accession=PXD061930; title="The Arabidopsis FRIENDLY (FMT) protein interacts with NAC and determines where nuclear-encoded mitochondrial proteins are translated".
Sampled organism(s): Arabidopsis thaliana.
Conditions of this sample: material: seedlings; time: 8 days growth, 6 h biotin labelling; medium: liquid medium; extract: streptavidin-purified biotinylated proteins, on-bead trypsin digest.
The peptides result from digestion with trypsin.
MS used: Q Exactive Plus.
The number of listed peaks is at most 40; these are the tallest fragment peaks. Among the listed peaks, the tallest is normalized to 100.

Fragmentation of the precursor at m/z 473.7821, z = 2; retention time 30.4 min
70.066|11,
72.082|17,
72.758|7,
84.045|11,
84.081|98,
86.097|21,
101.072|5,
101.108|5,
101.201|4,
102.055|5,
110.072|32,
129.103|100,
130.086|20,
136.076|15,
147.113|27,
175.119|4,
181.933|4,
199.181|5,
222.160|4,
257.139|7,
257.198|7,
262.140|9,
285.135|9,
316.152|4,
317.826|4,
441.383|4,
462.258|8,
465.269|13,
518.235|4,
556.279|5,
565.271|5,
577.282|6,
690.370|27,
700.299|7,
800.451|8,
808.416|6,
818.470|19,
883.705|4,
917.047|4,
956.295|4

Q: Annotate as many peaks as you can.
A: {"y1 +K": 147.11, "y2 +D": 262.14, "y4 +SL": 462.26, "y5 +D": 577.28, "y6 +I": 690.37, "y7 +K": 818.47, "b2 +KK": 257.20, "b7": 800.45, "y1-H2O": 129.10, "y1-NH3": 130.09, "a1": 101.11, "prec-NH3++": 465.27, "int IDS": 316.15, "K-NH3 immonium": 84.08, "L/I immonium": 86.10}

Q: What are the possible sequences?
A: KKIDSLDK (prob. 0.99)

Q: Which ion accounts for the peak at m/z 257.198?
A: mz=257.198; ion=b2; description=the first 2 residues (KK), charge 1+